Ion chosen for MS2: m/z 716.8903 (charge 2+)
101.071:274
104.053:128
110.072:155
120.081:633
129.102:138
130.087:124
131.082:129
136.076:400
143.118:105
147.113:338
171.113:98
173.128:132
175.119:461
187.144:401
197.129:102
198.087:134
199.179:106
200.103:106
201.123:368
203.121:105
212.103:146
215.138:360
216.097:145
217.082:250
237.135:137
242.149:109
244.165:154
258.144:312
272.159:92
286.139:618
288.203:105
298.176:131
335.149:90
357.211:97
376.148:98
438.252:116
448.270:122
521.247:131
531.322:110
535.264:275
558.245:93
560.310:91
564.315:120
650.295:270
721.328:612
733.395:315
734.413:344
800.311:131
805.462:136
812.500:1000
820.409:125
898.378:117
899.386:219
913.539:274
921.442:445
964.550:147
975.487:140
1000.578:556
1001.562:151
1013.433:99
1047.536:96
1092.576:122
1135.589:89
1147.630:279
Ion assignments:
| m/z | ion |
|---|---|
| 175.12 | y1+ +R |
| 531.32 | y5+ |
| 812.50 | y8+ +PAI |
| 913.54 | y9+ +T |
| 1000.58 | y10+ +S |
| 1147.63 | y11+ +F |
| 286.14 | b3+ +DGI |
| 448.27 | y9-H2O++ |
| 258.14 | a3+ |
| 272.16 | int(AIS) |
| 357.21 | int(SAVV) |
| 120.08 | immonium F |
Best candidate: DGIFSTPAISAVVR
Match confidence: 90%
Chemical formula: C64H105N17O20
Calculated mass: 1431.7722 Da
Mass error: -4.3 ppm
Bonds covered: 6 of 13
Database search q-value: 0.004
Observed mass: 1431.766 Da

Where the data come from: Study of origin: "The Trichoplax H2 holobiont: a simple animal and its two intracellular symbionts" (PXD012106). The specimen is from Trichoplax sp. H2. Conditions of this sample: material: whole animals. Peptides were generated by digestion with trypsin. Instrument used: Q Exactive. Fragmentation used: HCD.